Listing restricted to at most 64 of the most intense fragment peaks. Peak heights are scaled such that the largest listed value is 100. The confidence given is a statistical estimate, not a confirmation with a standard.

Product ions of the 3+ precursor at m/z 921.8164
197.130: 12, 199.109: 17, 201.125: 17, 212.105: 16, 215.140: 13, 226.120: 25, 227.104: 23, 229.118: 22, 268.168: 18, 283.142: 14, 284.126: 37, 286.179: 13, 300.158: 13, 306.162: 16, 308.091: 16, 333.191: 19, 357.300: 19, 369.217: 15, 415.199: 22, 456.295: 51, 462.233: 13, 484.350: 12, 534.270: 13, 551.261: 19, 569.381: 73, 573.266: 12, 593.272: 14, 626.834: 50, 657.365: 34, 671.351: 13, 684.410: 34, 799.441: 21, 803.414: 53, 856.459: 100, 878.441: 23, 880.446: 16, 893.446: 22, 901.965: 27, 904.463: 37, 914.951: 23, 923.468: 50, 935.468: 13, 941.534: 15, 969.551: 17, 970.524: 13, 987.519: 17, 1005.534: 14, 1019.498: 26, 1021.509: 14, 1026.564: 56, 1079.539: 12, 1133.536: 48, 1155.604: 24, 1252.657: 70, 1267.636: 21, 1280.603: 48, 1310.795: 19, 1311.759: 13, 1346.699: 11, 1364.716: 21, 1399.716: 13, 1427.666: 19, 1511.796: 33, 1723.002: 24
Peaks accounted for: 456.295 y4, 569.381 y5 +L, 684.410 y6 +D, 799.441 y7 +D, 856.459 y8 +G, 969.551 y9 +L, 1026.564 y10 +G, 1155.604 y11 +E, 1252.657 y12 +P, 626.834 y12(2+), 1399.716 y13 +F, 286.179 b3 +LAT, 1079.539 b10, 1364.716 b13 +LTA, 1511.796 b14 +F, 268.168 b3-H2O, 1346.699 b13-H2O, 284.126 internal PEG, 300.158 internal DLA
Peptide: LATLDLAEN(+0.98)HLTAFPEGLGDDLPALR
Confidence: 0.75

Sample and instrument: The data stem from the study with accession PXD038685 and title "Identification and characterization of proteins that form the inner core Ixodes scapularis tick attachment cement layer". Organisms in this study: Ixodes scapularis and Oryctolagus cuniculus. Sample conditions: extract: urea protein extract, trypsin digest. Digestion enzyme: trypsin. Spectra from Q Exactive HF.